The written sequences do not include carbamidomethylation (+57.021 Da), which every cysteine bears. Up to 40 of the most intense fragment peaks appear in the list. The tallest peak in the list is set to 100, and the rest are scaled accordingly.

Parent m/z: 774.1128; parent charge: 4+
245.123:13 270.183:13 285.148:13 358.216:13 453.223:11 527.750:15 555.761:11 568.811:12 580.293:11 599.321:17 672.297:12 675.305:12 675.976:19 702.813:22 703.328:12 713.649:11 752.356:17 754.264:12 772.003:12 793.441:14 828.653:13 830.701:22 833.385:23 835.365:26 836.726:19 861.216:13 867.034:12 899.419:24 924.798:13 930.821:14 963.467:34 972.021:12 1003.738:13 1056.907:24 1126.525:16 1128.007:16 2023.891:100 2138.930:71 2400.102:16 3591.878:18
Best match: VVAVNDPFIDPEYMVYMFKYDSTHGR (fairly high)
Formula: C142H205N33O41S2
Precursor mass error: -6.2 ppm
Explained intensity: 49%
Backbone bonds with an ion: 11 of 25
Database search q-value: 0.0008
Protein's organism: Mus musculus
Precursor neutral mass: 3092.422 Da
Order not fixed by the main ion series: V1-A3, V4-F8, P11-E12, Y13-M14, Y16-M17, D21-R26
Fragment matches: b(3) = 270.183, y(4)-NH3 = 453.223, y(9)++ = 555.761, y(6) = 672.297, y(16)+++ = 675.305, y(11)++ = 702.813, y(17)+++ = 713.649, y(12)++ = 752.356, y(7) = 835.365, y(14)++ = 899.419, y(8) = 963.467, y(18)++ = 1126.525, y(16) = 2023.891, y(17) = 2138.930

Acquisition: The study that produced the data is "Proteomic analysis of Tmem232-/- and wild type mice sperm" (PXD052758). The analysed material came from Mus musculus. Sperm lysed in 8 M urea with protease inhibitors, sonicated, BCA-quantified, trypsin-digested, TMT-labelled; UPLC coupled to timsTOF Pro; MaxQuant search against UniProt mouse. Sample conditions: material: sperm from caudal epididymis; time: 8 weeks old; multiplexed genotypes: Tmem232 knockout and wild type. Peptides were produced with trypsin as the protease. For these measurements the instrument was timsTOF Pro. These are deconvoluted peaks, so an ion of higher charge, the precursor included, can appear at its 1+ m/z.